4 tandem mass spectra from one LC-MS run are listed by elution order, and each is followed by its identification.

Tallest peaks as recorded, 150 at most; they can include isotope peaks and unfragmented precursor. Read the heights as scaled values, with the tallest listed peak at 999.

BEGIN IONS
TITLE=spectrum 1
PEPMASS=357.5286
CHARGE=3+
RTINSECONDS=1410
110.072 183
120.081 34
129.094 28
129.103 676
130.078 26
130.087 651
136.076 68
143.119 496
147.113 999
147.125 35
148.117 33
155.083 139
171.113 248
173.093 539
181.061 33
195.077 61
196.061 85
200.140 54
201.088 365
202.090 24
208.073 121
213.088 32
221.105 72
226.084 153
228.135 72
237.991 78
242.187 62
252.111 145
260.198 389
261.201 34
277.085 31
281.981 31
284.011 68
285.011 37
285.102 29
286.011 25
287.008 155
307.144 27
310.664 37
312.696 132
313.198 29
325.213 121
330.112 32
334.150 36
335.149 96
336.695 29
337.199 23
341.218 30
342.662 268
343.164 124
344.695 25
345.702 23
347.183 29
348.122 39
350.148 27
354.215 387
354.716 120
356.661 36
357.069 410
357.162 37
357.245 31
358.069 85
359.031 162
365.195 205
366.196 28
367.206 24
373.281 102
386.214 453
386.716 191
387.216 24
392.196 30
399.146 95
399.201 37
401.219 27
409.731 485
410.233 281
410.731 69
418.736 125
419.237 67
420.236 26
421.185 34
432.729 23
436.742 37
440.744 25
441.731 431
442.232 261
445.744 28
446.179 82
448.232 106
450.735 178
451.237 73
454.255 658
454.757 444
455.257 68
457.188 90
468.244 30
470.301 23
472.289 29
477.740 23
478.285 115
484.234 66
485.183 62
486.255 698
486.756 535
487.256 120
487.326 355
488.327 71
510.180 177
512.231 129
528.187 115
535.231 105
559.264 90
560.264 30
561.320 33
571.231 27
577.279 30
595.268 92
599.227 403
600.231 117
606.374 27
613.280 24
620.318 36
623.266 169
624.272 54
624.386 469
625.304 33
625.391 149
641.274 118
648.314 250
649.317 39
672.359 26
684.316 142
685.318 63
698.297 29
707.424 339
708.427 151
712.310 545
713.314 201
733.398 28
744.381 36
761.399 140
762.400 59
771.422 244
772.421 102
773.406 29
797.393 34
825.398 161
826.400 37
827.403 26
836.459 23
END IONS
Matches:
1) VAEM[Oxidation]HNILK 0.99
Interpreted peaks:
147.11	y1
260.20	y2
373.28	y3
487.33	y4
624.39	y5
312.70	y5^2+
771.42	y6
386.21	y6^2+
450.74	y7^2+
486.26	y8^2+
171.11	b2
698.30	b6
129.10	y1-18
130.09	y1-17
242.19	y2-18
470.30	y4-17
707.42	y6-64
354.22	y6-64^2+
418.74	y7-64^2+
441.73	y7-18^2+
454.26	y8-64^2+
477.74	y8-17^2+
143.12	a2
330.11	internal AEM[Oxidation]-18
341.22	internal NIL
348.12	internal AEM[Oxidation]
365.20	internal HNI
399.15	internal M[Oxidation]HN
485.18	internal AEM[Oxidation]H
512.23	internal M[Oxidation]HNI
528.19	internal EM[Oxidation]HN
110.07	imm. H
148.12	y1 iso1
261.20	y2 iso1
313.20	y5^2+ iso1
354.72	y6-64^2+ iso1
366.20	internal HNI iso1
386.72	y6^2+ iso1
387.22	y6^2+ iso2
419.24	y7-64^2+ iso1
442.23	y7-18^2+ iso1
451.24	y7^2+ iso1
454.76	y8-64^2+ iso1
455.26	y8-64^2+ iso2
486.76	y8^2+ iso1
487.26	y8^2+ iso2
488.33	y4 iso1
625.39	y5 iso1
708.43	y6-64 iso1
772.42	y6 iso1

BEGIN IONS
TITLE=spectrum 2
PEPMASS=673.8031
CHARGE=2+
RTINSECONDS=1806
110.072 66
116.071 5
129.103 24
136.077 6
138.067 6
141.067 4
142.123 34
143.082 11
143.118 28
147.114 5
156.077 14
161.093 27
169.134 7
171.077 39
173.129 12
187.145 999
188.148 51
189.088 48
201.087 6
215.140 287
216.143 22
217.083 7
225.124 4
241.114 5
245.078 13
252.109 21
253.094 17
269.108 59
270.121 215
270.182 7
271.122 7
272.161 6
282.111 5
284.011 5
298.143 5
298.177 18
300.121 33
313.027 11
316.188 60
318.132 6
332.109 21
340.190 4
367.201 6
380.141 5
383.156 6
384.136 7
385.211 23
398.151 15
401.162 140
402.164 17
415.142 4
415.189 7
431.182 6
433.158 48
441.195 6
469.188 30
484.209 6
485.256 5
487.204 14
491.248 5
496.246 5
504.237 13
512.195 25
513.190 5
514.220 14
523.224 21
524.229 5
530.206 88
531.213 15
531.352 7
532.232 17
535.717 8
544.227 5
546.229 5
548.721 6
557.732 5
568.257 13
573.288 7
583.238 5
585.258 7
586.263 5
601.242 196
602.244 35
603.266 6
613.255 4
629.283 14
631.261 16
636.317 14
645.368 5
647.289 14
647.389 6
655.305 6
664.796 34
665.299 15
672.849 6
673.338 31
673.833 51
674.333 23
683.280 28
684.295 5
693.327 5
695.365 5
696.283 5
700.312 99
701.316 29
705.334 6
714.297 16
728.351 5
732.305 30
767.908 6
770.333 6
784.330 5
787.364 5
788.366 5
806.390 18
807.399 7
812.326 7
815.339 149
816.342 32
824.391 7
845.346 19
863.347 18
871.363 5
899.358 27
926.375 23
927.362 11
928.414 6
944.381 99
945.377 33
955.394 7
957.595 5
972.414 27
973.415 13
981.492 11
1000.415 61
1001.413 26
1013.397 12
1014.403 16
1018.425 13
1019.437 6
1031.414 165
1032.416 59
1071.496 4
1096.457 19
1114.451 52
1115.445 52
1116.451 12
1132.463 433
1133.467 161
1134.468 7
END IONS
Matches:
1) TITSEDVAEMHN 0.99
Interpreted peaks:
270.12	y2
401.16	y3
530.21	y4
601.24	y5
700.31	y6
815.34	y7
944.38	y8
1031.41	y9
1132.46	y10
215.14	b2
316.19	b3
647.29	b6
252.11	y2-18
253.09	y2-17
384.14	y3-17
512.20	y4-18
683.28	y6-17
926.38	y8-18
927.36	y8-17
1013.40	y9-18
1114.45	y10-18
557.73	y10-18^2+
298.18	b3-18
385.21	b4-18
629.28	b6-18
728.35	b7-18
187.15	a2
664.80	precursor-18^2+
161.09	internal TS-28
171.08	internal TS-18
189.09	internal TS
201.09	internal AE
217.08	internal SE
241.11	internal MH-28
245.08	internal ED
269.11	internal MH
300.12	internal TSE-18
318.13	internal TSE
332.11	internal SED
380.14	internal EMH-18
398.15	internal EMH
431.18	internal SEDV
433.16	internal TSED
469.19	internal AEMH
110.07	imm. H
188.15	a2 iso1
216.14	b2 iso1
271.12	y2 iso1
402.16	y3 iso1
531.21	y4 iso1
602.24	y5 iso1
665.30	precursor-18^2+ iso1
701.32	y6 iso1
816.34	y7 iso1
945.38	y8 iso1
1032.42	y9 iso1
1115.45	y10-18 iso1
1116.45	y10-18 iso2
1133.47	y10 iso1
1134.47	y10 iso2

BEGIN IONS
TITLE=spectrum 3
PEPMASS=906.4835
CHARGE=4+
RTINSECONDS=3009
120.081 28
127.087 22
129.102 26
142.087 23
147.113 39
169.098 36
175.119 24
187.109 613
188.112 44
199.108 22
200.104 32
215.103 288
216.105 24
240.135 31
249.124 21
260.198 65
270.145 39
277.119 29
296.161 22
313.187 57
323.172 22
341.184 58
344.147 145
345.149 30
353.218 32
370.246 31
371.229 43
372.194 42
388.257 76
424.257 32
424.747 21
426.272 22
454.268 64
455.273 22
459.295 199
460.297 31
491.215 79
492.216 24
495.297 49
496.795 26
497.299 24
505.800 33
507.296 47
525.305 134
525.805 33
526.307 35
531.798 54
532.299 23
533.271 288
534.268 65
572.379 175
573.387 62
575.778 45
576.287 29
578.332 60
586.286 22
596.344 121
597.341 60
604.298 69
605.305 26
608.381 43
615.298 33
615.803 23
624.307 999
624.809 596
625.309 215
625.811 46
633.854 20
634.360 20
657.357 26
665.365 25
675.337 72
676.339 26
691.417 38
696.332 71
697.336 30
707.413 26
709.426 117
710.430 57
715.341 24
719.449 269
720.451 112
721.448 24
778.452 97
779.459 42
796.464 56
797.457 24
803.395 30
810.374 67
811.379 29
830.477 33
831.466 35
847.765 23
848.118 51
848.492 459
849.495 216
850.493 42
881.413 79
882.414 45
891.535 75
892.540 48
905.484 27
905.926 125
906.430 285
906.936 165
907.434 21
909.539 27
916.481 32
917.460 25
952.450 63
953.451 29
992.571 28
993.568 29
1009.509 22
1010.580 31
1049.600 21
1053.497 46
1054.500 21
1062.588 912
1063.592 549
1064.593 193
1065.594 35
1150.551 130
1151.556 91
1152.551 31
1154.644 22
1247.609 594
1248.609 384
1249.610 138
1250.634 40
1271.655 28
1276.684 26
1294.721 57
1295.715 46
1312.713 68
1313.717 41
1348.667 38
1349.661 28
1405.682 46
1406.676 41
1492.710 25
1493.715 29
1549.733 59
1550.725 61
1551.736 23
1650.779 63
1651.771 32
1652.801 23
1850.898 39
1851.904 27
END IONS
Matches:
1) [Acetyl]-TAPAVNLAGARTPAALAALSLTGSGTPPTAANYPSSSR 0.90
Interpreted peaks:
175.12	y1
533.27	y5
696.33	y6
810.37	y7
881.41	y8
952.45	y9
1053.50	y10
1150.55	y11
575.78	y11^2+
1247.61	y12
624.31	y12^2+
1348.67	y13
1405.68	y14
1492.71	y15
1549.73	y16
1650.78	y17
1850.90	y19
215.10	b2
830.48	b18^2+
615.30	y12-18^2+
1009.51	y21-17^2+
1271.66	y27-17^2+
1276.68	b28-18^2+
187.11	a2
169.10	internal AP
199.11	internal TP
200.10	internal AGA
240.14	internal APA
270.15	internal TPA
296.16	internal TPP
313.19	internal LAGA
341.18	internal TPAA
353.22	internal PAAL
424.26	internal PAALA
495.30	internal PAVNL
188.11	a2 iso1
216.11	b2 iso1
615.80	y12-18^2+ iso1
624.81	y12^2+ iso1
625.31	y12^2+ iso2
625.81	y12^2+ iso3
697.34	y6 iso1
811.38	y7 iso1
882.41	y8 iso1
953.45	y9 iso1
1054.50	y10 iso1
1151.56	y11 iso1
1152.55	y11 iso2
1248.61	y12 iso1
1249.61	y12 iso2
1349.66	y13 iso1
1406.68	y14 iso1
1493.72	y15 iso1
1550.73	y16 iso1
1551.74	y16 iso2
1651.77	y17 iso1
1851.90	y19 iso1

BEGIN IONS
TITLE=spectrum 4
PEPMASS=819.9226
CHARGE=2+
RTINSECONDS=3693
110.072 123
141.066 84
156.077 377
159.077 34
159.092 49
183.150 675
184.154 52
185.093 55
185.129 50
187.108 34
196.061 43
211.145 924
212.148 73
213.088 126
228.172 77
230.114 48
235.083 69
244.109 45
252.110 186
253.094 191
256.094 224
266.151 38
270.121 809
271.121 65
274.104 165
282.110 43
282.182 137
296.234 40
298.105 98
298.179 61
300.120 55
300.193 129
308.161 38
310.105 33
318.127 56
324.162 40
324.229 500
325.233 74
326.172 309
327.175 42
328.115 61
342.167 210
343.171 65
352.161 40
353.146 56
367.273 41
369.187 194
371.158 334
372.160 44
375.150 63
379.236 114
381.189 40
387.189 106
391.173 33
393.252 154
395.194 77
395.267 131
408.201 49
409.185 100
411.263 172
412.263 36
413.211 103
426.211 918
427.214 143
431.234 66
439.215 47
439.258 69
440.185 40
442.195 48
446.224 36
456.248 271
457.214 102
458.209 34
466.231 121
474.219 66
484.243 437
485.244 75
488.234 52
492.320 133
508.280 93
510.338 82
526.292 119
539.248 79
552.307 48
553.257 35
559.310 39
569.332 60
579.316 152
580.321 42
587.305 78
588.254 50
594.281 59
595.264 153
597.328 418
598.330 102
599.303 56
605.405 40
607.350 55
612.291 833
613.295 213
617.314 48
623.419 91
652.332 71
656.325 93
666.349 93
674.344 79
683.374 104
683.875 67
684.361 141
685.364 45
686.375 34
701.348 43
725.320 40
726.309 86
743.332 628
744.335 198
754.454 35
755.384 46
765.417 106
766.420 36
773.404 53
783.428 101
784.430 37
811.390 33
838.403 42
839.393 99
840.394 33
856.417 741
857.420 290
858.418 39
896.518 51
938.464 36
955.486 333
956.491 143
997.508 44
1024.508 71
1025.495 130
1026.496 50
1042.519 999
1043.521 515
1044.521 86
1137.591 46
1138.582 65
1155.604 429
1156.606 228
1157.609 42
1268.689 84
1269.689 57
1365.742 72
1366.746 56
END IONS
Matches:
1) ASDPLLSVLMWGVNH 0.99
Interpreted peaks:
156.08	y1
270.12	y2
369.19	y3
426.21	y4
612.29	y5
743.33	y6
856.42	y7
955.49	y8
1042.52	y9
1155.60	y10
1268.69	y11
1365.74	y12
683.37	y12^2+
159.08	b2
274.10	b3
371.16	b4
484.24	b5
597.33	b6
684.36	b7
783.43	b8
896.52	b9
252.11	y2-18
253.09	y2-17
352.16	y3-17
408.20	y4-18
409.19	y4-17
595.26	y5-17
726.31	y6-17
839.39	y7-17
938.46	y8-17
1024.51	y9-18
1025.50	y9-17
1137.59	y10-18
1138.58	y10-17
141.07	b2-18
256.09	b3-18
353.15	b4-18
466.23	b5-18
579.32	b6-18
666.35	b7-18
765.42	b8-18
456.25	a5
569.33	a6
183.15	internal PL-28
185.09	internal DP-28
187.11	internal SV
211.15	internal PL
213.09	internal DP
244.11	internal WG
282.11	internal SDP-18
282.18	internal LSV-18
300.12	internal SDP
300.19	internal LSV
318.13	internal MW
324.23	internal PLL
326.17	internal DPL
375.15	internal MWG
411.26	internal PLLS
431.23	internal SVLM
439.26	internal DPLL
474.22	internal MWGV
488.23	internal LMWG
623.42	internal PLLSVL
110.07	imm. H
159.09	imm. W
184.15	internal PL-28 iso1
212.15	internal PL iso1
271.12	y2 iso1
325.23	internal PLL iso1
327.18	internal DPL iso1
372.16	b4 iso1
412.26	internal PLLS iso1
427.21	y4 iso1
485.24	b5 iso1
580.32	b6-18 iso1
598.33	b6 iso1
613.30	y5 iso1
683.88	y12^2+ iso1
685.36	b7 iso1
744.34	y6 iso1
766.42	b8-18 iso1
784.43	b8 iso1
840.39	y7-17 iso1
857.42	y7 iso1
858.42	y7 iso2
956.49	y8 iso1
1026.50	y9-17 iso1
1043.52	y9 iso1
1044.52	y9 iso2
1156.61	y10 iso1
1157.61	y10 iso2
1269.69	y11 iso1
1366.75	y12 iso1

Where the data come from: The specimen is from Homo sapiens. Acquired with HCD fragmentation.